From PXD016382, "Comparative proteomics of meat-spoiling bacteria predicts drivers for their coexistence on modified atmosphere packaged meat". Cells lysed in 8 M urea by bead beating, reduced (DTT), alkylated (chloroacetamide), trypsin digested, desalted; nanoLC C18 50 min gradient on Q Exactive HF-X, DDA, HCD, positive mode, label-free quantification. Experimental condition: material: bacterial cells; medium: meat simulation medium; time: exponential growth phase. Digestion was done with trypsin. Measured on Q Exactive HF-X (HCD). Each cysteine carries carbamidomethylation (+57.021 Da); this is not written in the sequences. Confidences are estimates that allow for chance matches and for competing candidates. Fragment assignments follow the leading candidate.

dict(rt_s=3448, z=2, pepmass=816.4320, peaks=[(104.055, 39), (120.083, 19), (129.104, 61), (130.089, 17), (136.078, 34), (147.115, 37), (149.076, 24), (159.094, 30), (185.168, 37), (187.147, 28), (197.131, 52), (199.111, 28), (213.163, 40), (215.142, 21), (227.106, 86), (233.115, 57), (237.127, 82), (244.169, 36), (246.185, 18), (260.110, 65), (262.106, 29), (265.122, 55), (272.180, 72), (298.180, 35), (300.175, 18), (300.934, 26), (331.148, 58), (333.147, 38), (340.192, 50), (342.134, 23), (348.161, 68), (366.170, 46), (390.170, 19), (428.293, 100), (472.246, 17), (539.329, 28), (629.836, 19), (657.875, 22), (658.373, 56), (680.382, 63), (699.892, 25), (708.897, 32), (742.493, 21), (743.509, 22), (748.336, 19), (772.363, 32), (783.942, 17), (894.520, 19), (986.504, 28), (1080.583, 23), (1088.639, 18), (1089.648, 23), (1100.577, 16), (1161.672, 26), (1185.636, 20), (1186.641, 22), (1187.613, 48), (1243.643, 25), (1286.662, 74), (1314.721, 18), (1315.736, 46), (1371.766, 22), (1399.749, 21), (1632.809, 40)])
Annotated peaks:
- y2 +VD, 233.115
- b2 +WI, 300.175
- b6, 748.336
- b11, 1286.662
- b12 +I, 1399.749
- a2, 272.180
- F immonium, 120.083
- W immonium, 159.094
Candidate sequences:
#1 WIDEGFKPDVVIVD, 35%
Observed mass: 1630.849 Da